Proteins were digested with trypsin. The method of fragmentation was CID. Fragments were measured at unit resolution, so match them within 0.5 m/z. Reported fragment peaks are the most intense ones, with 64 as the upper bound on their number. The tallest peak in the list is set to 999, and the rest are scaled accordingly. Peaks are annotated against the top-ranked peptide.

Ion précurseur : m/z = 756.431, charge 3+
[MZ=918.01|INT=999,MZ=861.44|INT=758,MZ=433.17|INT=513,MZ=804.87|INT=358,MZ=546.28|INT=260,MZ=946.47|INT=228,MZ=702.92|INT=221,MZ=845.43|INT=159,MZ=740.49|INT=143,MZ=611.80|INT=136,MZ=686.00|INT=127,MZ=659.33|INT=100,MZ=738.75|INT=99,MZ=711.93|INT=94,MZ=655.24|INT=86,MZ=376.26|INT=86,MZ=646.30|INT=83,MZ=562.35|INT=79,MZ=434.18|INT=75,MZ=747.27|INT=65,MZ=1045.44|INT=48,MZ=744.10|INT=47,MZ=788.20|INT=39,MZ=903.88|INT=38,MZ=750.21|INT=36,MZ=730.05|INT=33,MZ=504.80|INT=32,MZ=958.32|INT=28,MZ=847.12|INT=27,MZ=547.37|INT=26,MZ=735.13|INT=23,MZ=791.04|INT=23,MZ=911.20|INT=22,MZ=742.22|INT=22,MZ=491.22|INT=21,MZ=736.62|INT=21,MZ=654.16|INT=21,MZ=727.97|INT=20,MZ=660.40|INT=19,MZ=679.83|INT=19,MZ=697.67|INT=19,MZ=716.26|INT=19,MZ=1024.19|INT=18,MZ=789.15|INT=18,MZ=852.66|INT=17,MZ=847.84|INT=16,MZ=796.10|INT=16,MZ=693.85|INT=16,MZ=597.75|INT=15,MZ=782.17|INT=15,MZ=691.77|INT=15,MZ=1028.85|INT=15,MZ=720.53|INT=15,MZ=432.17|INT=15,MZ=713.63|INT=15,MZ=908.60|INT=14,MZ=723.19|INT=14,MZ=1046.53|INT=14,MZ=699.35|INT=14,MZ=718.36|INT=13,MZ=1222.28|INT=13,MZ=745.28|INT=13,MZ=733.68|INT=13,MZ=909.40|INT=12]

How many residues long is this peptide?
Its length is 16 residues.

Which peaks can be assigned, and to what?
376.26 y1
433.17 y2
546.28 y3
659.33 y4
845.43 y6
1045.44 y8
742.22 b4
504.80 b6²⁺
562.35 b7²⁺
611.80 b8²⁺
655.24 b9²⁺
711.93 b10²⁺
740.49 b11²⁺
804.87 b12²⁺
861.44 b13²⁺
918.01 b14²⁺
946.47 b15²⁺
686.00 y11-H2O²⁺
646.30 b9-H2O²⁺
702.92 b10-H2O²⁺
434.18 y2 13C
547.37 y3 13C
660.40 y4 13C
1046.53 y8 13C

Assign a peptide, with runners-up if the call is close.
[+229.1629]-WVLNHEDVSLGELLGK[+229.1629] - 0.99

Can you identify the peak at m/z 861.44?
You are looking at b13²⁺ at m/z 861.44, which corresponds to the first 13 residues (WVLNHEDVSLGEL), charge 2+.

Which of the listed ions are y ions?
y1, y2, y3, y4, y6 and y8.